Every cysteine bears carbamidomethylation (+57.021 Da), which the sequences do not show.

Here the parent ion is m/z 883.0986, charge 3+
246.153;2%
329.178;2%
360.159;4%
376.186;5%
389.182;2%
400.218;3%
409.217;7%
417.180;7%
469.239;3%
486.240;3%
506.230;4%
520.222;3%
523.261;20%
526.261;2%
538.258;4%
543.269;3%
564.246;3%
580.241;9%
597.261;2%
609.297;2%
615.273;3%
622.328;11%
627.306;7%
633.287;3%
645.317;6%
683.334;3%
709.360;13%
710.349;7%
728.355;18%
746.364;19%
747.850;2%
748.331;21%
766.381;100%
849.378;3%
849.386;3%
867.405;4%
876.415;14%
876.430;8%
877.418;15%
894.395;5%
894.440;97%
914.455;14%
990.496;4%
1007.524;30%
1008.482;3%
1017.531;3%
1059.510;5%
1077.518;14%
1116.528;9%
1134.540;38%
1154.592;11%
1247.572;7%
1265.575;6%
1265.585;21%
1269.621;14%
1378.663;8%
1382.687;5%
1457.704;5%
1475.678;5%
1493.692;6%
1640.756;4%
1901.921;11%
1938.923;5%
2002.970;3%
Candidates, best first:
1) IGGTASGTTPAYGMIDFIQGSVNYAR (99%)
Modified residues: none
Chemical formula: C116H179N31O38S
Explained intensity: 83%
Bonds covered: 18 of 25
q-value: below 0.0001
Peak annotations: 246.153 [y2+], 329.178 [b4+], 360.159 [internal MID], 376.186 [internal IDF], 389.182 [internal PAYG], 400.218 [b5+], 409.217 [y3+], 417.180 [internal GMID], 469.239 [b6-H2O+], 506.230 [y4-NH3+], 520.222 [internal PAYGM], 523.261 [y4+], 526.261 [b7-H2O+], 622.328 [y5+], 627.306 [b8-H2O+], 645.317 [b8+], 683.334 [y12-NH3++], 709.360 [y6+], 728.355 [b9-H2O+], 746.364 [b9+], 766.381 [y7+], 876.430 [y8-H2O+], 877.418 [parent-NH3+++], 894.440 [y8+], 914.455 [b11+], 990.496 [y9-NH3+], 1007.524 [y9+], 1059.510 [b12-H2O+], 1077.518 [b12+], 1116.528 [b13-H2O+], 1134.540 [b13+], 1154.592 [y10+], 1247.572 [b14-H2O+], 1265.585 [b14+], 1269.621 [y11+], 1378.663 [b15+], 1475.678 [b16-H2O+], 1493.692 [b16+], 1640.756 [b17+], 1901.921 [y17+], 1938.923 [b20+], 2002.970 [y18+]

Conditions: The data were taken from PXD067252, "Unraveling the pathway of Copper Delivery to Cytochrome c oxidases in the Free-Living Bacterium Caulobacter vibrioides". Source organism: Caulobacter vibrioides NA1000. Sample conditions: strain: NA1000; material: whole cells. Proteins were digested with trypsin. Instrument of acquisition: timsTOF Pro.